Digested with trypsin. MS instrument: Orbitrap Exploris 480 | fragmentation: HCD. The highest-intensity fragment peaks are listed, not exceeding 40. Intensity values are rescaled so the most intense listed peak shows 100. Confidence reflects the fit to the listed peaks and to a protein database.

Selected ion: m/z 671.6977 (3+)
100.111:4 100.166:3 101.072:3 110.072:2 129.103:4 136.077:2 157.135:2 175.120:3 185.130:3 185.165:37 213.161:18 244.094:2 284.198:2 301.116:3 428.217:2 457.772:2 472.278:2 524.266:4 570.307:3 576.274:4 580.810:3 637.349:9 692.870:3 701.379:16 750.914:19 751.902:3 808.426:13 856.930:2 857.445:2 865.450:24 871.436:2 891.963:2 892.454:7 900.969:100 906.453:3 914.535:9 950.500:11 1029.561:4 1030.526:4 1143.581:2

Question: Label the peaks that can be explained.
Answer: imm(Q) = 101.072; y1 = 175.120; a2 = 185.165; b2 = 213.161; int(EN) = 244.094; b3 = 284.198; int(AND) = 301.116; y9 2+ = 524.266; y5 = 576.274; y10 2+ = 580.810; y11 2+ = 637.349; y12-NH3 2+ = 692.870; y12 2+ = 701.379; y13 2+ = 750.914; y14 2+ = 808.426; y15-NH3 2+ = 856.930; y15 2+ = 865.450; y16-H2O 2+ = 891.963; y16-NH3 2+ = 892.454; y16 2+ = 900.969; y17 2+ = 950.500; y10-NH3 = 1143.581

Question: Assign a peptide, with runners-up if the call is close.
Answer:
1. LVANDVQLITVRDENSAR | 99%

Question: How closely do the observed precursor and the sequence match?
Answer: The error is +3.1 ppm relative to the theoretical m/z of 671.6956.

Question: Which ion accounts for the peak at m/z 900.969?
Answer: What appears at m/z 900.969 is y16 2+, namely the last 16 residues (ANDVQLITVRDENSAR), charge 2+.

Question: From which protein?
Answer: Polysaccharide pyruvyl transferase CsaB (SAMN02745219_02175, A0A1M6I1L0, Desulfofundulus thermosubterraneus), residues 134 to 151.